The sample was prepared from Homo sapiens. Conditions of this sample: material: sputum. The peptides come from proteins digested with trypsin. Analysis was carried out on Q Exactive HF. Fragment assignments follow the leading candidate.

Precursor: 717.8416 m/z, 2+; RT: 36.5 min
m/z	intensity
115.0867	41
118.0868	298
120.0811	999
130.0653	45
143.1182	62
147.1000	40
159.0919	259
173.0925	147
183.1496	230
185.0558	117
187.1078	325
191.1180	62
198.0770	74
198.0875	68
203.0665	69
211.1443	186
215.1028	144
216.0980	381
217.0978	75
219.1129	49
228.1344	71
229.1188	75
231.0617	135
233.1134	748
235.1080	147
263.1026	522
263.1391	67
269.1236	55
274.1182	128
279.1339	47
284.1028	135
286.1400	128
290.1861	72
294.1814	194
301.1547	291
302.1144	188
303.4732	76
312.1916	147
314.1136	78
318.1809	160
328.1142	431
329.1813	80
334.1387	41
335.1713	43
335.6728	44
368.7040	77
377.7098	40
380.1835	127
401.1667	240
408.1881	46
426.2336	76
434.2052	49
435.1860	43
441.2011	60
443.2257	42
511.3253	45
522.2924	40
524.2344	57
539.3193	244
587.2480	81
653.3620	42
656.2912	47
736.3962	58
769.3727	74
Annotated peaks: 118.0868 = y1; 233.1134 = y2; 380.1835 = y3; 231.0617 = b2; 328.1142 = b3; 441.2011 = b4; 656.2912 = b6; 769.3727 = b7; 215.1028 = y2-H2O; 524.2344 = b5-H2O; 203.0665 = a2; 294.1814 = int(PLT-H2O); 312.1916 = int(PLT); 329.1813 = int(LTN); 334.1387 = int(AFD); 426.2336 = int(PLTN); 434.2052 = int(NTAF); 435.1860 = int(TAFD); 443.2257 = int(TNLN); 539.3193 = int(PLTNL); 653.3620 = int(PLTNLN); 120.0811 = immonium F
Ranked matches: {"DDPLTNLNTAFDV": 0.99}
Chemical formula: C62H95N15O24
Theoretical neutral mass: 1433.6674 Da
Mass error: +0.8 ppm
Share of listed intensity explained: 45%
Bond coverage: 8 of 12
From protein: Alpha-actinin-1 (ACTN1, P12814)
Residues: 199-211
Specificity: one end was not made by the enzyme
Residues whose order the peaks leave open: T5-N6, N8-A10